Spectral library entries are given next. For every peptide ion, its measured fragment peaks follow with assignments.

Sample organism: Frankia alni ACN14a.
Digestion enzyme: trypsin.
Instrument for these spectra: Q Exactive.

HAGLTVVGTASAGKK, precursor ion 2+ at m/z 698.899
1259.730=7 y14
1188.695=19 y13
1170.682=2 y13-H2O
1131.668=2 y12
1122.590=2 b13
1065.565=1 b12
1047.552=2 b12-H2O
1018.590=11 y11
917.540=5 y10
818.471=9 y9
719.403=9 y8
689.893=12 precursor-H2O²⁺
681.876=1
681.394=5
680.410=1
678.393=5 b7
672.368=1
662.383=1 y7
650.396=1 a7
634.852=1
630.367=1 y14²⁺
585.334=3
579.327=3 b6
561.320=4 b6-H2O
490.298=3 y5
480.257=3 b5
472.252=100
462.245=3 b5-H2O
455.225=10
454.241=10
437.215=2
436.232=2
403.265=2 y4
379.209=8 b4
375.198=1
351.214=5 a4
344.156=5
340.163=1
332.231=3 y3
326.147=3
318.178=3
269.124=5
266.125=4 b3
248.114=3 b3-H2O
239.095=2
227.176=1
209.103=36 b2
204.135=1
199.180=1
186.124=5 GK internal
181.108=10 a2
155.082=1
147.113=3 y1
138.066=2
130.086=1 y1-NH3
129.102=9 y1-H2O
110.072=19 imm H
Match probability: 0.99